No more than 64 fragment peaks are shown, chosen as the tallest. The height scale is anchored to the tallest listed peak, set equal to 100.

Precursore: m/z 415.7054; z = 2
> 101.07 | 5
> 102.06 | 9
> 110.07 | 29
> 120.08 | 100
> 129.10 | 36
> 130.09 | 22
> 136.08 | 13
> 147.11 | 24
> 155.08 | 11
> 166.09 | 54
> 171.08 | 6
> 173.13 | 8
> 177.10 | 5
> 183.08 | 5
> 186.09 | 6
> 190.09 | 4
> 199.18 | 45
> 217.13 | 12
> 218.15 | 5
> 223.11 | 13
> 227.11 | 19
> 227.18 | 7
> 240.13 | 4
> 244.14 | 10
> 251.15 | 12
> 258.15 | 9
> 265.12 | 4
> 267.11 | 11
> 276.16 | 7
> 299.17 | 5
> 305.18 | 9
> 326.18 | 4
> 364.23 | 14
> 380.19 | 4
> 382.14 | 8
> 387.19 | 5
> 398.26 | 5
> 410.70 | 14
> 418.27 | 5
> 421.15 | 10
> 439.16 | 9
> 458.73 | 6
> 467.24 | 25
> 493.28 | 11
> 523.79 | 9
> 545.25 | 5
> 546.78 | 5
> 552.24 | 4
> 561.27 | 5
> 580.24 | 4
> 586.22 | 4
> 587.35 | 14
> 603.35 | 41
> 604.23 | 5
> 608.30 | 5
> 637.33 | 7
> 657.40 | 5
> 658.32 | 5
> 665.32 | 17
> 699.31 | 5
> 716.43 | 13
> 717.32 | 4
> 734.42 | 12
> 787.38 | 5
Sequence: IIHEDGF (0.98)
Modified residues: none
Elemental formula: C38H55N9O12
Theoretical neutral mass: 829.3970 Da
Precursor mass error: -0.9 ppm
Explained intensity: 44%
Bonds covered: 6 of 6
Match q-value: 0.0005
Protein match: Guanine nucleotide-binding protein G(o) subunit alpha (GNAO1, P09471)
Specificity: one end was not made by the enzyme
Annotated peaks: y1 166.09, y2 223.11, y5 604.23, y6 717.32, b2 227.18, b3 364.23, b4 493.28, b5 608.30, b6 665.32, y5-18 586.22, y6-18 699.31, a2 199.18, a6 637.33, IHE internal 380.19, HED internal 382.14, HEDG internal 439.16, imm E 102.06, imm H 110.07, imm F 120.08

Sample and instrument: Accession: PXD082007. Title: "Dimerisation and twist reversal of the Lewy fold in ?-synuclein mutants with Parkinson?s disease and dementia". organism=Homo sapiens. Sample conditions: material: brain; extract: sarkosyl-insoluble fraction; clinical group: Parkinson's disease; method: label-free LC-MS/MS, Q Exactive Plus. Digested with trypsin. Peptide fragmentation: HCD.